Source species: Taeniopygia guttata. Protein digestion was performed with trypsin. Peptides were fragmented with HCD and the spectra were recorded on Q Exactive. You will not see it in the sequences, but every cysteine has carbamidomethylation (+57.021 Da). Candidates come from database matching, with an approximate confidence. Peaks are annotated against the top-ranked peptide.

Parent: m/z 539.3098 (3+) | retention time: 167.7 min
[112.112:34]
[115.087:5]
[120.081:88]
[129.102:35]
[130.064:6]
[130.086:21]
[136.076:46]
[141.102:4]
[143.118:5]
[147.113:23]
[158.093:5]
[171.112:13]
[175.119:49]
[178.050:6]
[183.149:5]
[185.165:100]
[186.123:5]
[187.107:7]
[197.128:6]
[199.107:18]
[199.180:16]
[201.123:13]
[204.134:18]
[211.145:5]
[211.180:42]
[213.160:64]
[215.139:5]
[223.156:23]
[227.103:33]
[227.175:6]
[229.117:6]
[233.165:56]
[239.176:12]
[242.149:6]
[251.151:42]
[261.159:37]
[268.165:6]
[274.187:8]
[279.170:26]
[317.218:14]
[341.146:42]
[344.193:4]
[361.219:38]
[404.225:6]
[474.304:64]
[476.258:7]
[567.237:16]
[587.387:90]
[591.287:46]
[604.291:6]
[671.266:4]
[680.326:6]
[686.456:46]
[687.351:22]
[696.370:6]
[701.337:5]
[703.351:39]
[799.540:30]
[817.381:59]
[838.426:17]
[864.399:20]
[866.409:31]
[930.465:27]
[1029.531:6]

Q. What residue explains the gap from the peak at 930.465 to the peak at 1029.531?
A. Measured gap 99.066 versus residue mass 99.068: a match to valine (V).

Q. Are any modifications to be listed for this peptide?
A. No, none.

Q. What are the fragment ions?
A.
| m/z | ion |
|---|---|
| 175.119 | y1 +R |
| 274.187 | y2 +V |
| 361.219 | y3 +S |
| 474.304 | y4 +L |
| 587.387 | y5 +L |
| 686.456 | y6 +V |
| 799.540 | y7 +L |
| 251.151 | b2 +HL |
| 476.258 | b5 +PGA |
| 591.287 | b6 +D |
| 817.381 | b8 +PE |
| 930.465 | b9 +L |
| 1029.531 | b10 +V |
| 158.093 | y1-17 |
| 344.193 | y3-17 |
| 223.156 | a2 |
| 268.165 | int(LPG) |
| 341.146 | int(PGAD) |
| 567.237 | int(PGADPE) |

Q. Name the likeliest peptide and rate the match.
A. HLPGADPELVLLSVR
Chance of being right: 99%

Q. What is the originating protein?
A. Selenoprotein M (A0A674G769), residues 35 to 49.

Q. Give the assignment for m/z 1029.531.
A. The peak at m/z 1029.531 is assigned to b10, which represents the first 10 residues (HLPGADPELV), charge 1+.